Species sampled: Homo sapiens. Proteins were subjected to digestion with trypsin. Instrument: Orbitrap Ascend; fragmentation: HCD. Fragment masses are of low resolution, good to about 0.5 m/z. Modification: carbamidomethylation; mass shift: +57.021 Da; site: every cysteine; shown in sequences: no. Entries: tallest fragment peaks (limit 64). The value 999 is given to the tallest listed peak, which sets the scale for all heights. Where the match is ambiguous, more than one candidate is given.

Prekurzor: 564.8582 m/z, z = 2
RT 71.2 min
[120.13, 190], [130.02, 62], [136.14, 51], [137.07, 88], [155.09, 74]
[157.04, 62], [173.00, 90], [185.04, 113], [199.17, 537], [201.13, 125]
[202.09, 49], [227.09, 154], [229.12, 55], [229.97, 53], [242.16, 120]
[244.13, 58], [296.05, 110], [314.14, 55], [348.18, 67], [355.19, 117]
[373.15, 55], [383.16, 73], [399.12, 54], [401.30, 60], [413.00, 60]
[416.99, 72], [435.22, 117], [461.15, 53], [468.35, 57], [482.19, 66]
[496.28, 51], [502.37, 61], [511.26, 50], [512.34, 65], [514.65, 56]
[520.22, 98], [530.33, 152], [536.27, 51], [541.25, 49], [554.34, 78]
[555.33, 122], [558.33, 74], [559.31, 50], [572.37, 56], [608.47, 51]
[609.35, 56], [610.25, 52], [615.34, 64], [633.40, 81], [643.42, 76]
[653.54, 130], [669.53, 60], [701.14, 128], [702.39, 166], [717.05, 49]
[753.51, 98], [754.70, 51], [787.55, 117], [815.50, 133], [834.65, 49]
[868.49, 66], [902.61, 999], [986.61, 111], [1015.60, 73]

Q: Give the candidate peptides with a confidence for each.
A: IISLFSLLSK[Label:13C(6)15N(2)]
Posterior probability: 0.99

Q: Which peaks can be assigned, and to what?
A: immonium F = 120.13; y1-H2O = 137.07; y1 = 155.09; a2 = 199.17; b2 = 227.09; y2 = 242.16; b3-H2O = 296.05; b3 = 314.14; y3 = 355.19; y4 = 468.35; y5 = 555.33; a6 = 633.40; b6-H2O = 643.42; y6 = 702.39; y7 = 815.50; y8 = 902.61; y9 = 1015.60

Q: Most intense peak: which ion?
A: m/z 902.61 is identified as y8, representing the last 8 residues (SLFSLLSK), charge 1+.

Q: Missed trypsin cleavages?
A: The peptide contains none.

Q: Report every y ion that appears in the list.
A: y1, y2, y3, y4, y5, y6, y7, y8 and y9.